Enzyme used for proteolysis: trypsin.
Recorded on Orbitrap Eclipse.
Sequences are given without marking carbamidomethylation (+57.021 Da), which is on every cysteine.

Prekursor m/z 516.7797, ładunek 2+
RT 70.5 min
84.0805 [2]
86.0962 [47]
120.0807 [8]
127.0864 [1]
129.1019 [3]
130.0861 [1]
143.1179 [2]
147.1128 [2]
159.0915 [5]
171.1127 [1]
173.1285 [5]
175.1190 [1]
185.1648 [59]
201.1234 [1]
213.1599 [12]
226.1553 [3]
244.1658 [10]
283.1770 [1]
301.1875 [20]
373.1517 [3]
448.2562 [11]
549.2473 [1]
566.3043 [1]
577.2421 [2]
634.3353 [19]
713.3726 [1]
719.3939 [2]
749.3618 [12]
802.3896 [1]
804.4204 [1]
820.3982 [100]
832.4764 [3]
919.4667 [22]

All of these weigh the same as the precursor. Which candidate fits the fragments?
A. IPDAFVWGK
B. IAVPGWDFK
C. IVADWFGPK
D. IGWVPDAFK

IVADWFGPK, choice C. b and y ions matched: 2 for A, 3 for B, 9 for C and 3 for D.

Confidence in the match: very strong
Peak annotations:
- 84.0805: imm(K-NH3)
- 86.0962: imm(L/I)
- 120.0807: imm(F)
- 129.1019: y1-H2O
- 130.0861: y1-NH3
- 143.1179: int(VA-CO)
- 147.1128: y1
- 159.0915: imm(W)
- 171.1127: int(VA)
- 185.1648: a2
- 213.1599: b2
- 226.1553: y2-H2O
- 244.1658: y2
- 283.1770: y3-H2O
- 301.1875: y3
- 373.1517: int(ADW)
- 448.2562: y4
- 634.3353: y5
- 749.3618: y6
- 802.3896: y7-H2O
- 820.3982: y7
- 919.4667: y8